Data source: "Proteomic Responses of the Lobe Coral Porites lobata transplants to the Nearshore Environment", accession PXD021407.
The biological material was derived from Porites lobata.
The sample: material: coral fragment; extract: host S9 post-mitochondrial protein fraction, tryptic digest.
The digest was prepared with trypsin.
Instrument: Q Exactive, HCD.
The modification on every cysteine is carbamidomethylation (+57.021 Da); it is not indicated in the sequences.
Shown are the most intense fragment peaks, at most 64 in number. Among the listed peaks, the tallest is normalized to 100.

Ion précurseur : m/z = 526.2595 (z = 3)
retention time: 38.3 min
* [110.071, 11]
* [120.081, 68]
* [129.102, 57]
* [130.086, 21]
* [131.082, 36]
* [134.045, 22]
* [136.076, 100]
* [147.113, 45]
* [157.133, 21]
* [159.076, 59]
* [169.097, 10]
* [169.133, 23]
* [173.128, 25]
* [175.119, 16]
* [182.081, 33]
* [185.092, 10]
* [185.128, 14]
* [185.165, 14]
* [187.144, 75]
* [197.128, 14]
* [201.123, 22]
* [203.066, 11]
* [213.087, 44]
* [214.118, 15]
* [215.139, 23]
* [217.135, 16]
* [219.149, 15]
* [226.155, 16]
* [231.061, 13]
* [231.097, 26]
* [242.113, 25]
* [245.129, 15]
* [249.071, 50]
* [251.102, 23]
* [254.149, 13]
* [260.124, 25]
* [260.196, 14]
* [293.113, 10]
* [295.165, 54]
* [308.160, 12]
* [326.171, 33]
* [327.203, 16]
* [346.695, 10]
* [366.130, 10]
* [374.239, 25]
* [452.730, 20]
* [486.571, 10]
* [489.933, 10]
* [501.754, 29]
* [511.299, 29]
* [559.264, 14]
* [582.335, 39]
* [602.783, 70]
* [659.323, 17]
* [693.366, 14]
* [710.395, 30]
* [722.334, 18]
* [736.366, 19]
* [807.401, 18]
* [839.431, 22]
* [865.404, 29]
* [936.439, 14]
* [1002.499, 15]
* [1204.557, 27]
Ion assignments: 147.113 y1 +K, 260.196 y2 +L, 374.239 y3 +N, 511.299 y4 +H, 582.335 y5 +A, 710.395 y6 +Q, 839.431 y7 +E, 1002.499 y8 +Y, 501.754 y8(2+), 559.264 y9(2+) +D, 1204.557 y10 +S, 602.783 y10(2+), 659.323 y11(2+) +I, 159.076 b2 +TG, 260.124 b3 +T, 129.102 y1-18, 130.086 y1-17, 693.366 y6-17, 242.113 b3-18, 131.082 a2, 173.128 int. IS-28, 187.144 int. TI-28, 197.128 int. TI-18, 201.123 int. IS, 203.066 int. SD, 215.139 int. TI, 293.113 int. YE, 366.130 int. SDY, 110.071 immonium H, 136.076 immonium Y
Proposed sequence: TGTISDYEQAHNLK
Probability: 99%
Modified residues: none | Bond coverage: 12 of 13 | Protein match: Tr-type G domain-containing protein (PLOB_00020036, A0ABN8RKH9) | Location: 452-465 | Observed mass: 1575.757 Da | Order not shown by the fragments: T1-G2